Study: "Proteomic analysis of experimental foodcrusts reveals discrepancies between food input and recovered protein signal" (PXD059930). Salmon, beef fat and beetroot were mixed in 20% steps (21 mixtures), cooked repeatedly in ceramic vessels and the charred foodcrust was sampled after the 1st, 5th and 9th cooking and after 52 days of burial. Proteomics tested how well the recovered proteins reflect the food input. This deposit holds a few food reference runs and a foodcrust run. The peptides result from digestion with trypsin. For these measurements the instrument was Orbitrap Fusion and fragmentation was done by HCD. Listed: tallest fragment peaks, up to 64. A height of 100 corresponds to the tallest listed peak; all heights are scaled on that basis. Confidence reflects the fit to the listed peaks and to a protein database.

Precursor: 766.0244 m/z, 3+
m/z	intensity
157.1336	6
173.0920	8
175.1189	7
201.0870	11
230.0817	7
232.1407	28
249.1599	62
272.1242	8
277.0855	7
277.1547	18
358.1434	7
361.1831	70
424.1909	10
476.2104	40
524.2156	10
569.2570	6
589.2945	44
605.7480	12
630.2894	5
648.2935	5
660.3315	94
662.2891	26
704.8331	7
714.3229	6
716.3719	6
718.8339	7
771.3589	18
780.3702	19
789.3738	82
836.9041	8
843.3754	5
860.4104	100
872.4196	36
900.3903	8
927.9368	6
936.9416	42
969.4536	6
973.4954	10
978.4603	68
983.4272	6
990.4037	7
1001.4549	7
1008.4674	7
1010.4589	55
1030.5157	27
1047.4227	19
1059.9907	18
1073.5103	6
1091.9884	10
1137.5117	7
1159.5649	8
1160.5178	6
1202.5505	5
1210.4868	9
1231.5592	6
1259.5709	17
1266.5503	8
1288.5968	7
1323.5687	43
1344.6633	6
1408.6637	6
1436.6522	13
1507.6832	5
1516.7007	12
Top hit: LYM[Oxidation]EARPMEEGLAEAIDEGR (99%)
Mods: oxidation on M3
Elemental formula: C96H154N26O35S2
Precursor error: +0.1 ppm
Protein: Elongation factor 2 (O23755)
Taxon: Beta vulgaris
Residues the ladder does not order: P7-M8
Marked peaks: y1 at 175.1189; y2 at 232.1407; y3 at 361.1831; y4 at 476.2104; y5 at 589.2945; y6 at 660.3315; y7 at 789.3738; y8 at 860.4104; y9 at 973.4954; y10 at 1030.5157; y11 at 1159.5649; y12 at 1288.5968; y14 at 1516.7007; y15²⁺ at 836.9041; y16²⁺ at 872.4196; y17²⁺ at 936.9416; y18²⁺ at 1010.4589; y19²⁺ at 1091.9884; b2 at 277.1547; b3 at 424.1909; b6 at 780.3702; b8 at 1008.4674; b9 at 1137.5117; b9²⁺ at 569.2570; b10 at 1266.5503; b11 at 1323.5687; b11²⁺ at 662.2891; b12 at 1436.6522; b12²⁺ at 718.8339; b13 at 1507.6832; y7-H2O at 771.3589; y17-H2O²⁺ at 927.9368; y18-CH4SO²⁺ at 978.4603; y18-H2O²⁺ at 1001.4549; y19-CH4SO²⁺ at 1059.9907; b6-CH4SO at 716.3719; b9-CH4SO at 1073.5103; b10-CH4SO at 1202.5505; b11-CH4SO at 1259.5709; a2 at 249.1599; a12 at 1408.6637; int(EA-CO) at 173.0920; int(EA) at 201.0870; int(AEA) at 272.1242; int(M[Oxidation]E) at 277.0855; int(PME) at 358.1434